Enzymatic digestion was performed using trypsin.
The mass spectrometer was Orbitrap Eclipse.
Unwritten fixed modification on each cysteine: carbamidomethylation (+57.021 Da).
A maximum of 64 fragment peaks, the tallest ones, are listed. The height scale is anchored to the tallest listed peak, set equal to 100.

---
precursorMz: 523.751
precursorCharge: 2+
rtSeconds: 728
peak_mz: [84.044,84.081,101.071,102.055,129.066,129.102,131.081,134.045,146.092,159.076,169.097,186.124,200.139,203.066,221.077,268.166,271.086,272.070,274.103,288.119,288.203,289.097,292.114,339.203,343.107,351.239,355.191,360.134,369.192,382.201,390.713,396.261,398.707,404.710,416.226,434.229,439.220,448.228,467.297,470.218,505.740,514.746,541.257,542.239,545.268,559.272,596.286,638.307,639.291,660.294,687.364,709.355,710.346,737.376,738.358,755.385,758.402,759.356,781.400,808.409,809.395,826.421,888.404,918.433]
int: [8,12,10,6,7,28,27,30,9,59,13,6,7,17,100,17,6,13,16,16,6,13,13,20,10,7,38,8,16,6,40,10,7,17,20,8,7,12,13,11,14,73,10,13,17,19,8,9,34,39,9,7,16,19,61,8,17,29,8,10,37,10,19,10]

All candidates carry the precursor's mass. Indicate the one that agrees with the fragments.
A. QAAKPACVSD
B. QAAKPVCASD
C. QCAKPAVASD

Answer: C (QCAKPAVASD). Counting the matched b and y ions gives 4 for A, 6 for B and 11 for C.

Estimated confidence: 99%
Annotation: 134.05 y1 | 221.08 y2 | 292.11 y3 | 559.27 y6 | 687.36 y7 | 758.40 y8 | 918.43 y9 | 289.10 b2 | 360.13 b3 | 755.39 b7 | 826.42 b8 | 203.07 y2-18 | 274.10 y3-18 | 541.26 y6-18 | 271.09 b2-18 | 272.07 b2-17 | 343.11 b3-17 | 470.22 b4-18 | 638.31 b6-18 | 639.29 b6-17 | 737.38 b7-18 | 738.36 b7-17 | 369.19 b7-18^2 | 808.41 b8-18 | 809.40 b8-17 | 404.71 b8-18^2 | 448.23 b9-18^2 | 101.07 a1 | 514.75 precursor-18^2 | 131.08 int(AS-28) | 159.08 int(AS) | 169.10 int(PA) | 200.14 int(AK) | 268.17 int(PAV) | 339.20 int(PAVA) | 396.26 int(KPAV) | 84.04 immonium Q-17 | 84.08 immonium K-17